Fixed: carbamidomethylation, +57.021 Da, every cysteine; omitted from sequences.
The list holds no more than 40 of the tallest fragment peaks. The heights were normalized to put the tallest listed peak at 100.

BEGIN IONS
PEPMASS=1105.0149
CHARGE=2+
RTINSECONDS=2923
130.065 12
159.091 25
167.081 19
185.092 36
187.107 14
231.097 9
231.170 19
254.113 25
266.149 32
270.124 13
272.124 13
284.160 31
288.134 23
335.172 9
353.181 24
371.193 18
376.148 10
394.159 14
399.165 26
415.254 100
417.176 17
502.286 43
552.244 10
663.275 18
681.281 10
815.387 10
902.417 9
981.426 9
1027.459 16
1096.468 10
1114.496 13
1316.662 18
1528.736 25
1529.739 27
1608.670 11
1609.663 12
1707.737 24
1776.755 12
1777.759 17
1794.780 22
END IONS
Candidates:
1) WTEYTPDPNHGFYVSPSVL | very high, 99%
PTMs: none; Chemical formula: C104H141N23O31; Calculated monoisotopic mass: 2208.0164 Da; Mass error: -0.5 ppm; Intensity explained: 86%; Protein's organism: Homo sapiens; Precursor neutral mass: 2208.015 Da; Residues whose order the peaks leave open: W1-T2, Y4-T5, P6-D7, P8-Y13, P16-S17, V18-L19
Annotation:
| m/z | ion |
|---|---|
| 159.091 | immonium W |
| 167.081 | internal-SP-H2O |
| 185.092 | internal-SP |
| 187.107 | internal-VS |
| 231.097 | internal-TE |
| 231.170 | y2 |
| 254.113 | internal-SPS-H2O |
| 266.149 | internal-VSP-H2O |
| 270.124 | b2-H2O |
| 272.124 | internal-SPS |
| 284.160 | internal-VSP |
| 288.134 | b2 |
| 371.193 | internal-VSPS |
| 376.148 | internal-TEY-H2O |
| 394.159 | internal-TEY |
| 399.165 | b3-H2O |
| 415.254 | y4 |
| 417.176 | b3 |
| 502.286 | y5 |
| 663.275 | b5-H2O |
| 681.281 | b5 |
| 981.426 | b17-NH3++ |
| 1316.662 | y12 |
| 1528.736 | y14 |
| 1529.739 | y14 iso1 |
| 1608.670 | b13 |
| 1609.663 | b13 iso1 |
| 1707.737 | b14 |
| 1776.755 | b15-H2O |
| 1777.759 | b15-NH3 |
| 1794.780 | b15 |

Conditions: Material from Homo sapiens was analysed. Which fragmentation method? HCD.